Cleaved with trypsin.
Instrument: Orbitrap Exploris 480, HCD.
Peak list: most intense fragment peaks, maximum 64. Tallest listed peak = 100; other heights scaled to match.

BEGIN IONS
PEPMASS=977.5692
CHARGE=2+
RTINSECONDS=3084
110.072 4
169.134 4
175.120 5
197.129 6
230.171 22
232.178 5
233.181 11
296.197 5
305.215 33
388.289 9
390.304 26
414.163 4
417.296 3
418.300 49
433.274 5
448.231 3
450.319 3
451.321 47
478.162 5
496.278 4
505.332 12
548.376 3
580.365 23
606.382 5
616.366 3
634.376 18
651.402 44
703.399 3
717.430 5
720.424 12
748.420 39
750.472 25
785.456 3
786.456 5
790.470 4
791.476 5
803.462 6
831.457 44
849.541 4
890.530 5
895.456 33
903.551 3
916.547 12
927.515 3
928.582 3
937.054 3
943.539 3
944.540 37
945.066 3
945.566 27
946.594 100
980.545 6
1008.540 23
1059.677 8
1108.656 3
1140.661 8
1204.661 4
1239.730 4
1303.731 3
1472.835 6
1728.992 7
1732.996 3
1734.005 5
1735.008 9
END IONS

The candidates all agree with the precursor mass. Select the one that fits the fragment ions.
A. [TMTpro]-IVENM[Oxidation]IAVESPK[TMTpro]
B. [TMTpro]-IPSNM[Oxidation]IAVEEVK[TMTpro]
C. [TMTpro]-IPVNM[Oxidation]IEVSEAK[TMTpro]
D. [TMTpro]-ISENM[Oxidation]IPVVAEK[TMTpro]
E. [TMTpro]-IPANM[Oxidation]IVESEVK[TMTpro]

D
For the b and y ions, the match counts are 3 for A, 2 for B, 4 for C, 15 for D and 2 for E.

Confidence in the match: 99%
Fragment assignments: 169.134 = internal-PV-CO | 197.129 = internal-PV | 296.197 = internal-PVV | 305.215 = intact tag | 390.304 = a1 | 418.300 = b1 | 451.321 = y1 | 478.162 = internal-SENM[Oxidation] | 496.278 = internal-PVVAE | 505.332 = b2 | 580.365 = y2 | 606.382 = a3 | 616.366 = b3-H2O | 634.376 = b3 | 651.402 = y3 | 720.424 = a4 | 748.420 = b4 | 750.472 = y4 | 831.457 = b5-CH4SO | 849.541 = y5 | 895.456 = b5 | 928.582 = y6-H2O | 944.540 = b6-CH4SO | 945.566 = parent-CH4SO 2+ | 946.594 = y6 | 980.545 = a6 | 1008.540 = b6 | 1059.677 = y7 | 1140.661 = b8-CH4SO | 1204.661 = b8 | 1239.730 = b9-CH4SO | 1303.731 = b9 | 1472.835 = y11-CH4SO